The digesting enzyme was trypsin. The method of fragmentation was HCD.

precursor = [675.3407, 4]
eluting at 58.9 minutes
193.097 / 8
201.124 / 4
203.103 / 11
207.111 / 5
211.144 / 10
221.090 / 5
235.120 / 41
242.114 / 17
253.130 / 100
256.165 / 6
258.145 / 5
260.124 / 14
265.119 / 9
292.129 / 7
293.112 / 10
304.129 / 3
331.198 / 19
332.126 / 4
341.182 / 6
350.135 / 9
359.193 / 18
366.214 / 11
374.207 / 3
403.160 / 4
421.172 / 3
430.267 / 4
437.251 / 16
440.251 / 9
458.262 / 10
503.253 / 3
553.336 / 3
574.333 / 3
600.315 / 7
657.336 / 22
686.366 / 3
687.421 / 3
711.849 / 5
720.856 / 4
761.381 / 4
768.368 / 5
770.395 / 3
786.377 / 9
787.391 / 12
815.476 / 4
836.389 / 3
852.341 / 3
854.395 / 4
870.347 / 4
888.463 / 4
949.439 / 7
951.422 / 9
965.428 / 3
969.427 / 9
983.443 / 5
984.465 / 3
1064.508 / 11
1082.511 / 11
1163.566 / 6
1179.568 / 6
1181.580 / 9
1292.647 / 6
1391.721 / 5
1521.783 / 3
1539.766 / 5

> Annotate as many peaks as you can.
253.130 y2 +PH, 366.214 y3 +L, 437.251 y4 +A, 600.315 y5 +Y, 657.336 y6 +G, 786.377 y7 +E, 949.439 y8 +Y, 1064.508 y20^2+, 203.103 b2 +TT, 260.124 b3 +G, 359.193 b4 +V, 458.262 b5 +V, 686.366 b7 +LD, 720.856 b15^2+, 1539.766 b16 +V, 235.120 y2-H2O, 768.368 y7-H2O, 242.114 b3-H2O, 341.182 b4-H2O, 440.251 b5-H2O, 553.336 b6-H2O, 984.465 b11-H2O, 711.849 b15-H2O^2+, 761.381 b16-H2O^2+, 331.198 a4, 430.267 a5, 193.097 internal GY-CO, 201.124 internal VT, 211.144 internal PI, 221.090 internal GY, 256.165 internal GVV, 258.145 internal TGV, 265.119 internal YE-CO, 292.129 internal GYA, 293.112 internal YE, 332.126 internal YEG-H2O, 350.135 internal YEG, 374.207 internal PIY, 421.172 internal EGYA, 503.253 internal PIYE

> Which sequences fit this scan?
TTGVVLDSGDGVTHTVPIYEGYALPH
How sure: very strong, 99%

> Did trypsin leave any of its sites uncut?
No missed sites.

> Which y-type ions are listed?
y2, y3, y4, y5, y6, y7, y8 and y20.

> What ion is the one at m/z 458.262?
Identity of m/z 458.262: b5 - the first 5 residues (TTGVV), charge 1+.